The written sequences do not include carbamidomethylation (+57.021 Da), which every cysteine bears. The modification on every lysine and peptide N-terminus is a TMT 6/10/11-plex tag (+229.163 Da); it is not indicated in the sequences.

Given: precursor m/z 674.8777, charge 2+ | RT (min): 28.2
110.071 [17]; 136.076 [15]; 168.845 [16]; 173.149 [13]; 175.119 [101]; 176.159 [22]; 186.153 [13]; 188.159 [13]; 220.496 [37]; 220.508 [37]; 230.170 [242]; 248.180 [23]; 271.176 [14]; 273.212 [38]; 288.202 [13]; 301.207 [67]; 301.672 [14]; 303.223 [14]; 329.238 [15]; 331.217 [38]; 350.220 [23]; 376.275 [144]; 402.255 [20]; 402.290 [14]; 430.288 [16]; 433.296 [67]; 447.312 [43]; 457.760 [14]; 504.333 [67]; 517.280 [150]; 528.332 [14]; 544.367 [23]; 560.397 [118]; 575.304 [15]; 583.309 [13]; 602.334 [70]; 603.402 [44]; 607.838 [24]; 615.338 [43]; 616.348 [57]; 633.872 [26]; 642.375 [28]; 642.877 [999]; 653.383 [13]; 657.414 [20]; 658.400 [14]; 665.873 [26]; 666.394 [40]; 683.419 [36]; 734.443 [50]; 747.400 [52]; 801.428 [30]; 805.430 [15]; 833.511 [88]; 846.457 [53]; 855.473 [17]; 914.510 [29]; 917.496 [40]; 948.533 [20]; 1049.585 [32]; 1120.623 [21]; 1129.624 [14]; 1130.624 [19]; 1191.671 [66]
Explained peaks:
mz,ion
175.119,y1
230.170,whole tag
271.176,y2-17
288.202,y2
301.672,y5-17^2
303.223,a1
331.217,b1
402.290,a2
430.288,b2
602.334,b4
642.877,p-64^2
665.873,p-18^2
683.419,y6-64
801.428,b6
914.510,b7
Sequences that fit:
  TVGDQALM(+15.99)LR (90%)
Chemical formula: C54[13C]4H102N15[15N]O18S; Calculated monoisotopic mass: 1347.7383 Da; Precursor error: +1.9 ppm; Share of listed intensity explained: 47%
Another precursor seems to contribute: ATDVMVAGK, 2+, precursor 675.40. Ions: y1 376.275, b2 402.255, y2 433.296, y3 504.333, b3 517.280, y4 603.402, b4 616.348, y5 734.443, y6 833.511, b6 846.457, b7 917.496, y7 948.533, y8 1049.585

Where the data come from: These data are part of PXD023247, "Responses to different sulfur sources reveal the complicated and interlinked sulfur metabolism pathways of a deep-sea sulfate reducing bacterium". Origin (species): Oceanidesulfovibrio marinus. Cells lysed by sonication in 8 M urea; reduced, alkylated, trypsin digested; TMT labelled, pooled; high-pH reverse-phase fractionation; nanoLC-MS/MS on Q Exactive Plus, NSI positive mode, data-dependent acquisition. The sample: run type: fraction series; strain: CS1; material: cells. The proteins had been digested by trypsin. Acquisition details: instrument Q Exactive Plus, fragmentation HCD.